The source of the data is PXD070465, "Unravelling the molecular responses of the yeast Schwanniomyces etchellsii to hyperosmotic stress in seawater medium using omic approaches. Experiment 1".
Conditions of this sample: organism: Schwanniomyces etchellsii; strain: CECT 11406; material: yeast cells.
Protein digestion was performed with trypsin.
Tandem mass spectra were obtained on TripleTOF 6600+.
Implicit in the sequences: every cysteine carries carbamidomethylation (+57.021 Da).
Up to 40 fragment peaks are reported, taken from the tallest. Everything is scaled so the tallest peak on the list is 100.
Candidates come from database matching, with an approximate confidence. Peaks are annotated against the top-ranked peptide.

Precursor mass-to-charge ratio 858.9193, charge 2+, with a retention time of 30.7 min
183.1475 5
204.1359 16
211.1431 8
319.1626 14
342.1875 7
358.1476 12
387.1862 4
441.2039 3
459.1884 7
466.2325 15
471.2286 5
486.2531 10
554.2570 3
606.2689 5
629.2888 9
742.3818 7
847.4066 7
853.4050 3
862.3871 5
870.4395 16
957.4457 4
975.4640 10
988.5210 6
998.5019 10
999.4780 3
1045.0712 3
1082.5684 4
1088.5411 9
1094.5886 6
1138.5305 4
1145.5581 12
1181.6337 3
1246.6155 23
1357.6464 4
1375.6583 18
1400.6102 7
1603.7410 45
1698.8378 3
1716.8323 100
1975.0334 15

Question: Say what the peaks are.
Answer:
183.1475,a2
204.1359,y2
211.1431,b2
319.1626,y3
342.1875,b3
358.1476,internal-PME
466.2325,y4
471.2286,b4
629.2888,y5
742.3818,y6
847.4066,b7
853.4050,y7-17
870.4395,y7
957.4457,b8-18
975.4640,b8
998.5019,y8
1088.5411,b9
1145.5581,y9
1246.6155,y10
1357.6464,y11-18
1375.6583,y11
1603.7410,y13
1716.8323,precursor

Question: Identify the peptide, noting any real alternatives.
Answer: IPMETFQQLYFDGK (high, 99%)

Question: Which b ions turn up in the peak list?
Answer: b2, b3, b4, b7, b8 and b9.

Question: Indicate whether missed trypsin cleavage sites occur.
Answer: Zero.